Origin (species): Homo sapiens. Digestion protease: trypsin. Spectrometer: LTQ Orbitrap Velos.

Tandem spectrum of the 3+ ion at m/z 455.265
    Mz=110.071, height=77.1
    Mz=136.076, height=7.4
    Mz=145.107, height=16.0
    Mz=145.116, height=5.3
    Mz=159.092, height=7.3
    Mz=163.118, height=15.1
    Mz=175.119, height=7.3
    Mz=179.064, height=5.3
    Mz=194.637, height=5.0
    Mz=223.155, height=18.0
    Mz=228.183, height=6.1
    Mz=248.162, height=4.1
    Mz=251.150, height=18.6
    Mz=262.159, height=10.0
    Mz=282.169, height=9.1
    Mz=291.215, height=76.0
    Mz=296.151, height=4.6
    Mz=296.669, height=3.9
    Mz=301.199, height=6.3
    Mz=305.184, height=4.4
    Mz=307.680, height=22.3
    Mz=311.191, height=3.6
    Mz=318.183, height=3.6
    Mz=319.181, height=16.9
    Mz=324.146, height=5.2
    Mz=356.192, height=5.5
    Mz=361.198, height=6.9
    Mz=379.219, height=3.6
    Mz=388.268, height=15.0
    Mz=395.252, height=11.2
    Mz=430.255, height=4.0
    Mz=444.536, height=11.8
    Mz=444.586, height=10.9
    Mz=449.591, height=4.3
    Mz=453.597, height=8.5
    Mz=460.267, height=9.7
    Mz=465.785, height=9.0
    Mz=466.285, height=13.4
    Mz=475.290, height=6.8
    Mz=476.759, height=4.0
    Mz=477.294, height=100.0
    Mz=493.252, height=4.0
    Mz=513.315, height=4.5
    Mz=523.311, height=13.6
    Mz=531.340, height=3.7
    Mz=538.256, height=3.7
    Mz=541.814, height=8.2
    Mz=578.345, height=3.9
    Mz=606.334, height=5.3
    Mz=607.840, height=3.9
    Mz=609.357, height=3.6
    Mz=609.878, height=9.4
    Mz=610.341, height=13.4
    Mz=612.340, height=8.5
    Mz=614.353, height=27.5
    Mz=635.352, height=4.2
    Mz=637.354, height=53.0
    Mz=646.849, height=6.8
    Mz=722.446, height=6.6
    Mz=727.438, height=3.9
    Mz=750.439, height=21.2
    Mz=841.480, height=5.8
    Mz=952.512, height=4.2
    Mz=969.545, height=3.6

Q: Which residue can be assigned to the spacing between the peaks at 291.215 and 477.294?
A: Observed difference: 186.079. Matching residue: tryptophan (W). Residue mass: 186.079.

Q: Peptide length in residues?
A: Number of residues: 8.

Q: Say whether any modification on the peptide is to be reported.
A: Yes. Modification entry: an iTRAQ 4-plex tag on the N-terminus and an iTRAQ 4-plex tag on K8.

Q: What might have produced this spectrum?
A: [iTRAQ4plex]-HLQNLHWK[iTRAQ4plex], probability 0.99

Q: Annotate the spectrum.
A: 477.294: y2, 110.071: immonium H, 291.215: y1, 637.354: b4, 614.353: y3, 307.680: y3^2, 750.439: b5, 251.150: int. LH, 223.155: int. LH-CO, 319.181: b4^2, 523.311: b3, 395.252: b2, 262.159: b3^2, 460.267: y2-NH3, 282.169: b1, 541.814: y7^2, 159.092: immonium W, 722.446: a5, 841.480: y5, 356.192: int. LQN, 324.146: int. HW, 296.151: int. HW-CO, 449.591: parent-NH3^3, 952.512: y6-NH3, 476.759: y6-NH3^2, 493.252: int. QNLH, 727.438: y4, 969.545: y6, 609.357: a4

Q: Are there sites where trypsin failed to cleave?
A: Zero.

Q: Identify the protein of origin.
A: tRNA (guanine(27)-N(2))-dimethyltransferase (TRMT1L, Q7Z2T5), residues 140 to 147.

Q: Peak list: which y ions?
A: y1, y2, y3, y4, y5, y6 and y7.

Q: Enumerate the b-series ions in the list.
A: b1, b2, b3, b4 and b5.